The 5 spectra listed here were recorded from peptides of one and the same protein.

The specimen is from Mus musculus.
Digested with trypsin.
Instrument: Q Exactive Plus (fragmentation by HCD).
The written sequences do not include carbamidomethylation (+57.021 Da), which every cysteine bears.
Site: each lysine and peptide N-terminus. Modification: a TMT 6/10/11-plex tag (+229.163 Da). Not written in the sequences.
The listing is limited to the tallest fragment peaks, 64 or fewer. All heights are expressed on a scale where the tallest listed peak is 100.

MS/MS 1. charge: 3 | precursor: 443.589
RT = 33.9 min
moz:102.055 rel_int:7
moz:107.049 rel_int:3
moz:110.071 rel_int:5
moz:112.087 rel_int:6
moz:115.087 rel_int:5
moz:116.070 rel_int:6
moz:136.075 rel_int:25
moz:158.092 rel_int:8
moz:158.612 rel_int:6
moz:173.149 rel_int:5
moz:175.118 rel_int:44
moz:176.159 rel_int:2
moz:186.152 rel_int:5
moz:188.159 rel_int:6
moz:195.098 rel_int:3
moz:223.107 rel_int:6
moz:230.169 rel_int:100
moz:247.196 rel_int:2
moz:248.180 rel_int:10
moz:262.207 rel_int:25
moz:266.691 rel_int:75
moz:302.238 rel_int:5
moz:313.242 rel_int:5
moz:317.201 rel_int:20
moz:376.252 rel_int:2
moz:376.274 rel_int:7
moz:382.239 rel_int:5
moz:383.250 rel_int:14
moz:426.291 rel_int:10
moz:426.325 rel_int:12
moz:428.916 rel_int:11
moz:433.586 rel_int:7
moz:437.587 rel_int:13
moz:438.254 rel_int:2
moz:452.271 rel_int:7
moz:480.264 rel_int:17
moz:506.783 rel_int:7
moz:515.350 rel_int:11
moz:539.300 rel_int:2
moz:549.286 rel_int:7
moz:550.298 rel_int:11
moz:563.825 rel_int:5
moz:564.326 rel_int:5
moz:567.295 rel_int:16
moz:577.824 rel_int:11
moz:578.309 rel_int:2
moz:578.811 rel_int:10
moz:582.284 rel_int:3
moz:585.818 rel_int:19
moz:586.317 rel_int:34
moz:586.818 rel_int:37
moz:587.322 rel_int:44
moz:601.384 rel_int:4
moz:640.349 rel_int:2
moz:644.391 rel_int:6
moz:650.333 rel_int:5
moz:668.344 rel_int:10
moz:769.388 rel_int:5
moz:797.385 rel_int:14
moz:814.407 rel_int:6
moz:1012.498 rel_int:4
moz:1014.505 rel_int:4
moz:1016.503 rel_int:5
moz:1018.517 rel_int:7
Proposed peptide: SYSTEKR (almost certain, 99%)
Annotated peaks:
| m/z | ion |
|---|---|
| 102.06 | imm E |
| 112.09 | imm R-NH3 |
| 136.08 | imm Y |
| 158.09 | y1-NH3 |
| 175.12 | y1 |
| 230.17 | cleaved tag |
| 266.69 | y2++ |
| 317.20 | b1 |
| 437.59 | p-H2O+++ |
| 452.27 | a2 |
| 480.26 | b2 |
| 506.78 | y6++ |
| 515.35 | y2-NH3 |
| 539.30 | a3 |
| 549.29 | b3-H2O |
| 567.30 | b3 |
| 577.82 | b6++ |
| 640.35 | a4 |
| 644.39 | y3-NH3 |
| 650.33 | b4-H2O |
| 668.34 | b4 |
| 769.39 | a5 |
| 797.39 | b5 |

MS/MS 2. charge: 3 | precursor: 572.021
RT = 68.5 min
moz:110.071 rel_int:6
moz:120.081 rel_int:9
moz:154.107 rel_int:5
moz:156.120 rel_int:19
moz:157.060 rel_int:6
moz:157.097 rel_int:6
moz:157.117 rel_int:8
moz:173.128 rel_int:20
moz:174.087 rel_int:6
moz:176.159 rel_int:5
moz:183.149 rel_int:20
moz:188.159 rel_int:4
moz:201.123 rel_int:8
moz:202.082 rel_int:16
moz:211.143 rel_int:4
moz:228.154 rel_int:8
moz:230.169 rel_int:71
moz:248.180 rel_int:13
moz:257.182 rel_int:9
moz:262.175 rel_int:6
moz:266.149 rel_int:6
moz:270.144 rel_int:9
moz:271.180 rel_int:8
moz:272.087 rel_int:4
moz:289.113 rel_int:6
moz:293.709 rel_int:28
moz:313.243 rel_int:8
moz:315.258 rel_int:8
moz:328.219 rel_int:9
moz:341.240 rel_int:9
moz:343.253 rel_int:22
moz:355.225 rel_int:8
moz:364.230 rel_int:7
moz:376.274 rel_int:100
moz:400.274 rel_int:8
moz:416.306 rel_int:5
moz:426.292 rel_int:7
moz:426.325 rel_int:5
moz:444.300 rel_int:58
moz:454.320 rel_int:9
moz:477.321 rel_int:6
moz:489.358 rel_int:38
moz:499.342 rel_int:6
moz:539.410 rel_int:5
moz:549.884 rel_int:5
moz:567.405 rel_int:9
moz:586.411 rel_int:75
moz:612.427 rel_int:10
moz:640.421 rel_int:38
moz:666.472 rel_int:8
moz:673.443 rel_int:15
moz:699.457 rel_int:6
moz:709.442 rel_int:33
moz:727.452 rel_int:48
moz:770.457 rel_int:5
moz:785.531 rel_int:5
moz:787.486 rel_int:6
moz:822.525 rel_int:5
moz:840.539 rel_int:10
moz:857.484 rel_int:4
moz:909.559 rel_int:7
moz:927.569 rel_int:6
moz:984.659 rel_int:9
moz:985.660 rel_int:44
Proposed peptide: LTPVSLSNSPIK (almost certain, 99%)
Annotated peaks:
| m/z | ion |
|---|---|
| 173.13 | int SL-CO |
| 174.09 | int SN-CO |
| 183.15 | int PI-CO |
| 201.12 | int SL |
| 202.08 | int SN |
| 211.14 | int PI |
| 230.17 | cleaved tag |
| 289.11 | int SNS |
| 293.71 | y3++ |
| 315.26 | a1 |
| 328.22 | y4-H2O++ |
| 343.25 | b1 |
| 376.27 | y1 |
| 416.31 | a2 |
| 426.29 | b2-H2O |
| 444.30 | b2 |
| 489.36 | y2 |
| 586.41 | y3 |
| 612.43 | a4 |
| 640.42 | b4 |
| 673.44 | y4 |
| 699.46 | a5 |
| 709.44 | b5-H2O |
| 727.45 | b5 |
| 770.46 | y5-NH3 |
| 787.49 | y5 |
| 822.53 | b6-H2O |
| 840.54 | b6 |
| 857.48 | y6-NH3 |
| 909.56 | b7-H2O |
| 927.57 | b7 |

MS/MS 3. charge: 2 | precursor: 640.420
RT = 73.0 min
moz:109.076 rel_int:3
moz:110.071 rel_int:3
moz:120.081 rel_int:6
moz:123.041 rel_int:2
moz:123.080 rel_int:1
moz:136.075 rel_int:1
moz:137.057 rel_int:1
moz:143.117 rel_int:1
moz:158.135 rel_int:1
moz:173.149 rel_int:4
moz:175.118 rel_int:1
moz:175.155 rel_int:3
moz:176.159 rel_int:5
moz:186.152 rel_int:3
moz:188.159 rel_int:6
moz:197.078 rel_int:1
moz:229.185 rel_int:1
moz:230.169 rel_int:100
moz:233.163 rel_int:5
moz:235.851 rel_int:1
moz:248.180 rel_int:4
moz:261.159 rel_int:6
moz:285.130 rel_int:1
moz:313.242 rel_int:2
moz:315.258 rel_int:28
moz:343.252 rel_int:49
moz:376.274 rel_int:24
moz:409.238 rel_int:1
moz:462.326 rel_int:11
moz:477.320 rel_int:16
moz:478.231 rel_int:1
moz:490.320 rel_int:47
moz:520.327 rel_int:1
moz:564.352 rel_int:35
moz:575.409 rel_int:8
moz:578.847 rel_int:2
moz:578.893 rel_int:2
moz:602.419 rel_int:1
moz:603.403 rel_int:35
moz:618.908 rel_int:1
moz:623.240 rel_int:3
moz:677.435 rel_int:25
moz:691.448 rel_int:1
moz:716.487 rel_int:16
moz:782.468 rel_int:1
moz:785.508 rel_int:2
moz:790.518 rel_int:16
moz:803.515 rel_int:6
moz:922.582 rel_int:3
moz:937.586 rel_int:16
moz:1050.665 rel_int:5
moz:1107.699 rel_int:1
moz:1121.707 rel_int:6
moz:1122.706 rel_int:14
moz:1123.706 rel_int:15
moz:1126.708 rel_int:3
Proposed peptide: LFIISTK (almost certain, 99%)
Annotated peaks:
| m/z | ion |
|---|---|
| 120.08 | imm F |
| 230.17 | cleaved tag |
| 233.16 | int FI-CO |
| 261.16 | int FI |
| 315.26 | a1 |
| 343.25 | b1 |
| 376.27 | y1 |
| 462.33 | a2 |
| 477.32 | y2 |
| 490.32 | b2 |
| 564.35 | y3 |
| 575.41 | a3 |
| 603.40 | b3 |
| 677.44 | y4 |
| 716.49 | b4 |
| 785.51 | b5-H2O |
| 790.52 | y5 |
| 803.52 | b5 |
| 937.59 | y6 |

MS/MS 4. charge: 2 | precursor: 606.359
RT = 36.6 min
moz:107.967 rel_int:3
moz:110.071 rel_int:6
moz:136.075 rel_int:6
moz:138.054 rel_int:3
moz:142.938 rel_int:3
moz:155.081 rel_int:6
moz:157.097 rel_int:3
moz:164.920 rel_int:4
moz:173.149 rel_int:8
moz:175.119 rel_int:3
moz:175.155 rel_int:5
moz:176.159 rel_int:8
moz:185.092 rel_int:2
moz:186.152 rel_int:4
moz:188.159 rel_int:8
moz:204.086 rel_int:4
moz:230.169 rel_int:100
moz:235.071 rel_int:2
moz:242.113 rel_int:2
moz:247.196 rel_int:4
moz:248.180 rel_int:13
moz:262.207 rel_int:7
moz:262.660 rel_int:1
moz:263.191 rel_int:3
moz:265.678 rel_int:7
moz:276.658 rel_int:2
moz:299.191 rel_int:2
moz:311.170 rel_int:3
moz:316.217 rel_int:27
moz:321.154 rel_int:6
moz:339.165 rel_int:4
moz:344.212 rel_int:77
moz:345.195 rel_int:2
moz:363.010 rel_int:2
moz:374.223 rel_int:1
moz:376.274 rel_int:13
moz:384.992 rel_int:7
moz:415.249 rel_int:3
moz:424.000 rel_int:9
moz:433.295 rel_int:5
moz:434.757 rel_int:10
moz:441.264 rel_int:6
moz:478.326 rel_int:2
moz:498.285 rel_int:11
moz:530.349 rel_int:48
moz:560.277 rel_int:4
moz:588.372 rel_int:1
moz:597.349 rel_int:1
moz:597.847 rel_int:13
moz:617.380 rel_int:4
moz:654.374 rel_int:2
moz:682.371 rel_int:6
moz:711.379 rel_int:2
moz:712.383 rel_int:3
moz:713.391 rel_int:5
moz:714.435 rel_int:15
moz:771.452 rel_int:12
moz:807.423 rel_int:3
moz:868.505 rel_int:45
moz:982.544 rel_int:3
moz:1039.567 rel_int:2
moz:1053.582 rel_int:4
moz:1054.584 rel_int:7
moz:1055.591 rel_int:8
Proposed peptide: NPGPSPGK (almost certain, 99%)
Annotated peaks:
| m/z | ion |
|---|---|
| 155.08 | int PG |
| 157.10 | int PS-CO |
| 185.09 | int PS |
| 230.17 | cleaved tag |
| 242.11 | int GPS |
| 316.22 | a1 |
| 339.17 | int PGPS |
| 344.21 | b1 |
| 376.27 | y1 |
| 433.30 | y2 |
| 434.76 | y7++ |
| 441.26 | b2 |
| 498.29 | b3 |
| 530.35 | y3 |
| 597.35 | p-H2O++ |
| 597.85 | p-NH3++ |
| 617.38 | y4 |
| 654.37 | a5 |
| 682.37 | b5 |
| 714.44 | y5 |
| 771.45 | y6 |
| 868.51 | y7 |

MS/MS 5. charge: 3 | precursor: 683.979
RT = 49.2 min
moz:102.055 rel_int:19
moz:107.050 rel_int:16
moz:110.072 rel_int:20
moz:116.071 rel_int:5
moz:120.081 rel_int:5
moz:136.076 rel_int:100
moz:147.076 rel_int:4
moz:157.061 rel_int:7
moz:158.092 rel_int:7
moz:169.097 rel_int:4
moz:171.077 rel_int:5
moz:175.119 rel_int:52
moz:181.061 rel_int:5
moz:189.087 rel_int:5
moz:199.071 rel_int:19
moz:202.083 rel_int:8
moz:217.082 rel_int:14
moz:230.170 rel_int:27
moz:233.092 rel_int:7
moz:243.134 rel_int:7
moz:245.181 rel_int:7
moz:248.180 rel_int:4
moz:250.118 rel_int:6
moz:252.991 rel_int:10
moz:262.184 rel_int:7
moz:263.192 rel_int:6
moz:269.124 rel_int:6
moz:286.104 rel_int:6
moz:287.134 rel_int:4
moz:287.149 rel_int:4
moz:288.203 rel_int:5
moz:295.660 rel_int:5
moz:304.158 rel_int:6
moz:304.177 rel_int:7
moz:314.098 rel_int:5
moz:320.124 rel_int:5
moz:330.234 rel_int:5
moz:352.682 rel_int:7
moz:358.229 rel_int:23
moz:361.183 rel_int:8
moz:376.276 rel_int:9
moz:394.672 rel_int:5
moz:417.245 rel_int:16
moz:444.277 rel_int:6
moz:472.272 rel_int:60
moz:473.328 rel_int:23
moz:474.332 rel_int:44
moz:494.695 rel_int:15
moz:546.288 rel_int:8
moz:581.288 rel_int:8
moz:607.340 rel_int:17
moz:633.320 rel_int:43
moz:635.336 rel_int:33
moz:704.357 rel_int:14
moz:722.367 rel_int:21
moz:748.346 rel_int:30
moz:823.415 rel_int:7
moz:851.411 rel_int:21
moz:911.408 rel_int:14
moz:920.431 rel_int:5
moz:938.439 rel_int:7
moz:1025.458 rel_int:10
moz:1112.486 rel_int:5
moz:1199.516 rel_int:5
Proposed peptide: QNYSESSNYDSELER (almost certain, 99%)
Annotated peaks:
| m/z | ion |
|---|---|
| 102.06 | imm E |
| 136.08 | imm Y |
| 158.09 | y1-NH3 |
| 175.12 | y1 |
| 189.09 | int SE-CO |
| 199.07 | int SE-H2O |
| 202.08 | int SN |
| 217.08 | int SE |
| 230.17 | cleaved tag |
| 243.13 | int EL |
| 287.13 | y2-NH3 |
| 304.16 | y2 |
| 330.23 | a1 |
| 358.23 | b1 |
| 417.25 | y3 |
| 444.28 | a2 |
| 472.27 | b2 |
| 546.29 | y4 |
| 607.34 | a3 |
| 633.32 | y5 |
| 635.34 | b3 |
| 704.36 | b4-H2O |
| 722.37 | b4 |
| 748.35 | y6 |
| 823.42 | a5 |
| 851.41 | b5 |
| 911.41 | y7 |
| 920.43 | b6-H2O |
| 938.44 | b6 |
| 1025.46 | p++ |
| 1112.49 | y9 |
| 1199.52 | y10 |

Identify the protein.
Transcriptional regulator ATRX (Atrx, Q61687).